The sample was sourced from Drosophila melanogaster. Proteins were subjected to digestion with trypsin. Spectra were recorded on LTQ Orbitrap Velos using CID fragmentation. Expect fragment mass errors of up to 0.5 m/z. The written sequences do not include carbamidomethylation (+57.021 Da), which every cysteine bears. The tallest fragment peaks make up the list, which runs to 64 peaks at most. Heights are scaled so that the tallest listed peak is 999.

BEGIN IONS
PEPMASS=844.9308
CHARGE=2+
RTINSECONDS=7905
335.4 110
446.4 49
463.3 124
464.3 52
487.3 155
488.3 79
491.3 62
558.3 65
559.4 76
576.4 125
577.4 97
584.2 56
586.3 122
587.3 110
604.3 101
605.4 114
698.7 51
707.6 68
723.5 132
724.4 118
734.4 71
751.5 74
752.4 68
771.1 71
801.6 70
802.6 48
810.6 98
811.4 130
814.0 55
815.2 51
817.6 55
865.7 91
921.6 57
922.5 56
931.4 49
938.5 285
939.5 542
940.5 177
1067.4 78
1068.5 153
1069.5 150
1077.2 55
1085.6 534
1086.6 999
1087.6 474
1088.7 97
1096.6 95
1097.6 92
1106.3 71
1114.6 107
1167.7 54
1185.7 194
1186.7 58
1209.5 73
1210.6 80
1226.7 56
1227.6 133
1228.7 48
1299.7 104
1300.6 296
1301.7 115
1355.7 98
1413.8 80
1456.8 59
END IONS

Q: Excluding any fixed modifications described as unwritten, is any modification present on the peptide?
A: Modifications to report: none.

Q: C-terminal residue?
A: Lysine, i.e. K.

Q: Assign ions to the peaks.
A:
335.4: y3
446.4: y4-NH3
463.3: y4
464.3: y4 isotope
487.3: b4-H2O
558.3: y5-H2O
559.4: y5-NH3
576.4: y5
586.3: b5-H2O
604.3: b5
723.5: y6
751.5: b6
921.6: y8-NH3
938.5: y8
1068.5: y9-NH3
1085.6: y9
1096.6: b9-NH3
1167.7: y10-NH3
1209.5: b10-NH3
1226.7: b10
1299.7: y11

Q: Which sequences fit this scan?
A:
1. EFIDVFTNFLQTSK (0.99)

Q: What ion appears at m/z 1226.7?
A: That's b10 at m/z 1226.7, in other words the first 10 residues (EFIDVFTNFL), charge 1+.